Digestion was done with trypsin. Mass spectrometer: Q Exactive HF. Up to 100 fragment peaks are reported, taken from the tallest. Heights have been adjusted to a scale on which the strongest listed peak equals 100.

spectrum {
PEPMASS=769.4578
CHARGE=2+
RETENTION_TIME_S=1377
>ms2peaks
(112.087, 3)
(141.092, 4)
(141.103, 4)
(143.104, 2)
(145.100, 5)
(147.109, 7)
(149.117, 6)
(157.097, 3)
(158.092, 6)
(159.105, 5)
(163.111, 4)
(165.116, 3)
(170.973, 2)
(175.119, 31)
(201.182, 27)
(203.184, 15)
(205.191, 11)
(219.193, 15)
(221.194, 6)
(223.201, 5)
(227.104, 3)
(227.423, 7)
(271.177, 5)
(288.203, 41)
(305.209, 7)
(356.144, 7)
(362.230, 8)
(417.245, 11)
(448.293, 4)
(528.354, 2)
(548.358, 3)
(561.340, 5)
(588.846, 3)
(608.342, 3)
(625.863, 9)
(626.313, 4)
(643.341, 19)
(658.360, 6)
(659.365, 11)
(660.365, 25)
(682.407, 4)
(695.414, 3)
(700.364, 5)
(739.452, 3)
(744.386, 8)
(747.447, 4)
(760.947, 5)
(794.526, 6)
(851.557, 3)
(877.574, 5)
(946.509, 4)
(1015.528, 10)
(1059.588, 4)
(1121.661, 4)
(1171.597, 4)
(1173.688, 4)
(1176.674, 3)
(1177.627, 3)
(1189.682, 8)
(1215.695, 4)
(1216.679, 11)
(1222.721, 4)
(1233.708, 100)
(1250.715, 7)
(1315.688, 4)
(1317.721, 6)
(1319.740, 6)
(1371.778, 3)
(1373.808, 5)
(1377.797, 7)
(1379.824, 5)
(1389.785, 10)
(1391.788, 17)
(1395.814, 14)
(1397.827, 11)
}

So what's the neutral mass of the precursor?
1536.901 Da, obtained as 2 × (m/z − 1.00728).

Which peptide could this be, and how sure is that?
[iTRAQ8plex]-GK[iTRAQ8plex]TPEEIR
Reliability: firm, 98%
Competing matches: -

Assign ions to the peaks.
* 112.087 = immonium R-NH3
* 158.092 = y1-NH3
* 175.119 = y1
* 271.177 = y2-NH3
* 288.203 = y2
* 305.209 = tag ion
* 356.144 = internal PEE
* 362.230 = b1
* 417.245 = y3
* 561.340 = b5++
* 588.846 = y7++
* 625.863 = b6++
* 626.313 = y5-NH3
* 643.341 = y5
* 682.407 = b7++
* 744.386 = y6
* 760.947 = precursor-NH3++
* 794.526 = b2
* 877.574 = b3-H2O
* 1121.661 = b5
* 1176.674 = y7
* 1222.721 = a6
* 1233.708 = b6-NH3
* 1250.715 = b6

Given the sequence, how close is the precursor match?
With a calculated m/z of 769.4615, the error comes to -4.9 ppm.

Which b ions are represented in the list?
b1, b2, b5, b6 and b7.